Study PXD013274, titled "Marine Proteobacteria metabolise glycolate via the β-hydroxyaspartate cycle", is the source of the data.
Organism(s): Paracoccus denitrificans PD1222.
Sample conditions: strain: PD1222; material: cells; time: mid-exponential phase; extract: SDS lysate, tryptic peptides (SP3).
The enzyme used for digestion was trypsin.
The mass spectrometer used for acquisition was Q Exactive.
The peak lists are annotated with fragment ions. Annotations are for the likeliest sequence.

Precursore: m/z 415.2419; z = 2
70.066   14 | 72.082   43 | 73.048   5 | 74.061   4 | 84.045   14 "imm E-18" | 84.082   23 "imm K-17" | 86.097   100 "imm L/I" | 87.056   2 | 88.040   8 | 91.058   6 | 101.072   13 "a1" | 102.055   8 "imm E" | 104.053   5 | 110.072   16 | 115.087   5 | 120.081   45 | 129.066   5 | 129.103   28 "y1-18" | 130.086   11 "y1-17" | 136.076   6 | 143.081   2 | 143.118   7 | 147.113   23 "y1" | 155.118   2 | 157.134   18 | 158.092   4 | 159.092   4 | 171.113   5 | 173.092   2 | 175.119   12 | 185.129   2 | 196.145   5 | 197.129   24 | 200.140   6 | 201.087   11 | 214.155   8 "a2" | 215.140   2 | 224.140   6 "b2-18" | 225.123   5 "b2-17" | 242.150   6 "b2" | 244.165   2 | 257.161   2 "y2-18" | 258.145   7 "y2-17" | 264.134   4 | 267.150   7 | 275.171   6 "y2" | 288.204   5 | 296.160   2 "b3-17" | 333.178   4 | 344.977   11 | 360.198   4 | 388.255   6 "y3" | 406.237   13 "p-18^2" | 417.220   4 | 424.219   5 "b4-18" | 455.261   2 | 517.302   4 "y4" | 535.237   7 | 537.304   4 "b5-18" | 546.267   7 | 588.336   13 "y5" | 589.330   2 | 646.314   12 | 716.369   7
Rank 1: QLAELQK - 0.99
Theoretical neutral mass: 828.4705 Da
Intensity explained: 47%
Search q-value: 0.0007
Source protein: Polyhydroxyalkonate synthesis repressor, PhaR (Pden_0960, A1B0M7)
Protein positions: 184-190
Species: Paracoccus denitrificans